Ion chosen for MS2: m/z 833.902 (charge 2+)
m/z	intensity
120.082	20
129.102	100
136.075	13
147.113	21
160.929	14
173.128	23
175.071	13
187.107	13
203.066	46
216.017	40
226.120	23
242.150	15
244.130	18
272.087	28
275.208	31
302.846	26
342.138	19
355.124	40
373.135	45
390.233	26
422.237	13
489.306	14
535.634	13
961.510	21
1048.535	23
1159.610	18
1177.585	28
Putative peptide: SDSTVESGVNAMVDKK
Est. probability: 99%
Monoisotopic mass: 1665.7880 Da
Matched intensity: 59%
Backbone bonds with an ion: 8 of 15
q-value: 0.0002
Peak annotations:
| m/z | ion |
|---|---|
| 147.113 | y1 |
| 275.208 | y2 |
| 390.233 | y3 |
| 489.306 | y4 |
| 961.510 | y9 |
| 1048.535 | y10 |
| 1177.585 | y11 |
| 203.066 | b2 |
| 129.102 | y1-H2O |
| 272.087 | b3-H2O |
| 373.135 | b4-H2O |
| 175.071 | a2 |
| 244.130 | internal-DK |

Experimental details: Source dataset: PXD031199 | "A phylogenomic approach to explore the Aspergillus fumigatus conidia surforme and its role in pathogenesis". Trypsin shaving of 1e9 conidia for 5 min at 37 C, filtered, acidified, dried; nanoLC (C18, 90 min gradient) on Q Exactive HF, Top15 DDA, positive mode. Recorded for this sample: material: conidial surface peptides (trypsin shaving); medium: potato dextrose agar. Digestion of the proteins employed trypsin. Spectrometer: Q Exactive HF.